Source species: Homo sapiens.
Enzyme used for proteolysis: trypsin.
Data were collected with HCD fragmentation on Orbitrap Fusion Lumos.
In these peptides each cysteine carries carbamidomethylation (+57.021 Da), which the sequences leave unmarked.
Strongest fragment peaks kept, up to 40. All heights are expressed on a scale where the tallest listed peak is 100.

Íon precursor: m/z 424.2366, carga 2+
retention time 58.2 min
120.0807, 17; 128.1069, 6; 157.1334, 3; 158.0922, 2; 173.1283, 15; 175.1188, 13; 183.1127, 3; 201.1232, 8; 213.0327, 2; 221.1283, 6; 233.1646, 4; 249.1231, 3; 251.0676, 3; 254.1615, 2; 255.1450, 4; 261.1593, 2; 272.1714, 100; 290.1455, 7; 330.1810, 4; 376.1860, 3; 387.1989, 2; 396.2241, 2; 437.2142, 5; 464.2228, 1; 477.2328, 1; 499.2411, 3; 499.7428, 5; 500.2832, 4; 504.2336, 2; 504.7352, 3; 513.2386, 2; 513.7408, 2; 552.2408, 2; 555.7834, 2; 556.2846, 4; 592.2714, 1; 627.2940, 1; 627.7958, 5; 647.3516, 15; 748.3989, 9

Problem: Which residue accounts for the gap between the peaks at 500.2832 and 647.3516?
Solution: The difference is 147.0684, which corresponds to phenylalanine (F), residue mass 147.0684.

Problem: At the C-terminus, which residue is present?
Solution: Residue: arginine (R).

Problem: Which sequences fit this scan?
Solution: VTFLDPR 0.99

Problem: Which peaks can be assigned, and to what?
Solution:
272.1714,y2
120.0807,immonium F
647.3516,y5
173.1283,a2
175.1188,y1
748.3989,y6
201.1232,b2
221.1283,int. TF-CO
500.2832,y4
330.1810,b3-H2O
233.1646,int. FL-CO
255.1450,y2-NH3
376.1860,int. FLD
249.1231,int. TF
183.1127,b2-H2O
261.1593,int. FL
158.0922,y1-NH3
387.1989,y3
254.1615,y2-H2O
477.2328,int. TFLD